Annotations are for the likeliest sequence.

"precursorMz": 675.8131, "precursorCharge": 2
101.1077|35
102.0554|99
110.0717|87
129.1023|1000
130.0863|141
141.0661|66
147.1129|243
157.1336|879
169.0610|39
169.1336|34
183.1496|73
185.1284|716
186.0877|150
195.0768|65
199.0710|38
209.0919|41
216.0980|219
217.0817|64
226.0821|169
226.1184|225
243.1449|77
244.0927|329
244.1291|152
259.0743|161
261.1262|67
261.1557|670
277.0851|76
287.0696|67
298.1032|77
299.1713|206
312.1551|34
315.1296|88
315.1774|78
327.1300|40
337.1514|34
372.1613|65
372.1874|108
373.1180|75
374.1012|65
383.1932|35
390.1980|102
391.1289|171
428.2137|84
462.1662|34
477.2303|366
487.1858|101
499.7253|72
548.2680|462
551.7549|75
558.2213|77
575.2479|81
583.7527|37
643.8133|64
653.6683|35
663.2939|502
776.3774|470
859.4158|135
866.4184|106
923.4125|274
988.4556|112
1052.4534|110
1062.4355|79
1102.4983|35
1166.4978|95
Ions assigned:
101.11  imm(K)
102.06  imm(E)
129.10  y1-H2O
130.09  y1-NH3
147.11  y1
157.13  a2
185.13  b2
186.09  int AN
199.07  int SE-H2O
216.10  int NE-CO
217.08  int SE
226.08  int NE-H2O
243.14  y2-H2O
244.09  int NE
244.13  y2-NH3
259.07  int EM(+15.99)-H2O
261.13  int M(+15.99)L
261.16  y2
277.09  int EM(+15.99)
299.17  b3
315.13  int ANE
372.19  y3-H2O
373.12  int NEM(+15.99)-H2O
390.20  y3
391.13  int NEM(+15.99)
428.21  b4
462.17  int ANEM(+15.99)
477.23  y4
548.27  y5
551.75  y10-CH4SO++
558.22  b5-NH3
575.25  b5
583.75  y10++
643.81  parent-CH4SO++
663.29  y6
776.38  y7
859.42  y8-CH4SO
923.41  y8
988.46  y9-CH4SO
1052.45  y9
1102.50  y10-CH4SO
1166.50  y10
Suggested sequence: LANEM(+15.99)LDASENK - 99%
Modified residues: oxidation on M5
Chemical formula: C54H91N15O23S
Calculated mass: 1349.6133 Da
Explained intensity: 86%
Source protein: Small ribosomal subunit protein uS7 (rpsG, B6EPR6)
Position in protein: 120-131
Measured neutral mass: 1349.612 Da
Residues the ladder does not order: L1-A2

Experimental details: The sample originates from Aliivibrio salmonicida LFI1238. The enzyme used for digestion was trypsin. Precursors were fragmented using HCD; instrument: Q Exactive.